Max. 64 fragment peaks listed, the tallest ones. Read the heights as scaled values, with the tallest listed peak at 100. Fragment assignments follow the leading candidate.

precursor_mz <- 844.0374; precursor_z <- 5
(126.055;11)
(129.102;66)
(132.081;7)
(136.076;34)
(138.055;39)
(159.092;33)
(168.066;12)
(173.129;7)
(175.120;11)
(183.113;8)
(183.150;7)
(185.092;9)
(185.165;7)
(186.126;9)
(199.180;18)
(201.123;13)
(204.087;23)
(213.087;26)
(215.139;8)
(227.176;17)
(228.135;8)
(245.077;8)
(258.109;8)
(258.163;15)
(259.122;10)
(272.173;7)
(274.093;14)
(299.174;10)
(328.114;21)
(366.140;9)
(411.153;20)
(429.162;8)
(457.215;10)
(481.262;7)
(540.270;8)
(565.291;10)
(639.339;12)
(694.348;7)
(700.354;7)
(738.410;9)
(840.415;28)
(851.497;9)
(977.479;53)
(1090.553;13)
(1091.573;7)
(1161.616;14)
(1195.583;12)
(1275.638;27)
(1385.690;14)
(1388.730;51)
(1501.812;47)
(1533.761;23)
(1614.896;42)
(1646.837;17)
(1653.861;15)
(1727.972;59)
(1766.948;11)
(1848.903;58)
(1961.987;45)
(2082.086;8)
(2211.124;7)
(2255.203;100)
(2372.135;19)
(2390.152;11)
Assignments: immonium W 159.092, internal-LS-CO 173.129, y1 175.120, internal-LS-H2O 183.113, internal-PD-CO 185.092, internal-GK 186.126, internal-LL-CO 199.180, internal-LS 201.123, internal-PD 213.087, internal-LL 227.176, internal-LN 228.135, internal-ED 245.077, a2 258.163, internal-LNA 299.174, internal-PDD 328.114, internal-PDDT 429.162, y4 565.291, y6 840.415, y7 977.479, y8 1090.553, y9 1161.616, b21²⁺ 1195.583, y10 1275.638, y11 1388.730, y12 1501.812, b13 1533.761, y13 1614.896, b14 1646.837, y14 1727.972, b16 1848.903, b17 1961.987, y19 2255.203, b21-H2O 2372.135, b21 2390.152
Leading candidate: WVKEATEGKIEDFLSDLPDDTVLLLLNAIHFQGFWR
Confidence in the match: fairly confident
Modified residues: none | Precursor error: -4.1 ppm | Share of listed intensity explained: 67% | Bond coverage: 16 of 35 | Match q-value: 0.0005 | Neutral mass: 4215.151 Da | Order not fixed by the main ion series: W1-F13, S15-D16, P18-T21, F31-Q32, G33-W35

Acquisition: Peptides were produced with trypsin as the protease. Mass spectrometer used: Q Exactive.